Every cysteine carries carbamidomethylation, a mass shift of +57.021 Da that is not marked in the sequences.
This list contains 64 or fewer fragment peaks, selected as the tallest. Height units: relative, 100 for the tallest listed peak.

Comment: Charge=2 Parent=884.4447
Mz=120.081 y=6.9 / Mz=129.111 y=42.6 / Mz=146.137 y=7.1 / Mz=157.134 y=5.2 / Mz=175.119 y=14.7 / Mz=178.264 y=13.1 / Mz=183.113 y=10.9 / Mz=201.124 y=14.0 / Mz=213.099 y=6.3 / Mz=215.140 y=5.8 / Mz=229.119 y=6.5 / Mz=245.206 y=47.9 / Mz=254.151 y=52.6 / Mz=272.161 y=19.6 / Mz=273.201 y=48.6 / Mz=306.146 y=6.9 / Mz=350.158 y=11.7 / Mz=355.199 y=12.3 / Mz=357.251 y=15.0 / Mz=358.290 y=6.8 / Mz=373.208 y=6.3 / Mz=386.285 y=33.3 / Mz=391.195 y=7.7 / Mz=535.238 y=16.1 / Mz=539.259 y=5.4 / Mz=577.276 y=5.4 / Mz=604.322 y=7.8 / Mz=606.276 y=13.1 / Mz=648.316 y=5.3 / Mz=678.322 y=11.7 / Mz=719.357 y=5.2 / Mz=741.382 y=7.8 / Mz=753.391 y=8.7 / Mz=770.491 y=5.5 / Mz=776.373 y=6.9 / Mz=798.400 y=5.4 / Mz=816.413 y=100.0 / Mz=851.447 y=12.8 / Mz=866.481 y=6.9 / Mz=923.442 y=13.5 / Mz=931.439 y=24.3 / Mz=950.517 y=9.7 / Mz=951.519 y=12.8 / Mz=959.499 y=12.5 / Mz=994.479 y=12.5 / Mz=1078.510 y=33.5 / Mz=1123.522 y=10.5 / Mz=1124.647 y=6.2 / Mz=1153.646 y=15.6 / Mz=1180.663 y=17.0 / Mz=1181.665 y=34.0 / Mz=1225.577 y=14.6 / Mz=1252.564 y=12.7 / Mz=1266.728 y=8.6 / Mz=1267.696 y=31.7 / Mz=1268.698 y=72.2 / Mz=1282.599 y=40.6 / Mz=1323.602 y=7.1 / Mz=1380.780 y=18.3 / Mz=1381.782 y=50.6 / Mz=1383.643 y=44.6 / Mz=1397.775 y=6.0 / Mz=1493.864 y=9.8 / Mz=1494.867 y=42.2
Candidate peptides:
* LSAITGFFDPLAGQHHG [99%]
Modified residues: none
Elemental formula: C81H118N22O23
Precursor error: +0.5 ppm
Explained intensity: 37%
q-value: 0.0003
Source protein: Hypothetical conserved protein (RHE_CH00454, Q2KD11)
Residues: 104-120
Species: Rhizobium etli
Peak labels: 120.081 immonium F, 183.113 b2-18, 201.124 b2, 213.099 y2, 254.151 b3-18, 272.161 b3, 306.146 internal TGF, 350.158 y3, 373.208 internal SAIT, 535.238 y5, 604.322 internal PLAGQH, 606.276 y6, 719.357 y7, 816.413 y8, 931.439 y9, 1078.510 y10, 1225.577 y11, 1282.599 y12, 1383.643 y13

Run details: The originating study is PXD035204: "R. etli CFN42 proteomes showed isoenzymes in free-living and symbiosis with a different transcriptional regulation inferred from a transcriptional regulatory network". Derived from Rhizobium etli CFN 42. Experimental condition: strain: CFN42; material: free-living cells; setting: free-living culture; time: 6 h growth; medium: minimal medium with ammonium chloride and succinate. Peptides were generated by digestion with trypsin. Data were collected with HCD fragmentation on LTQ.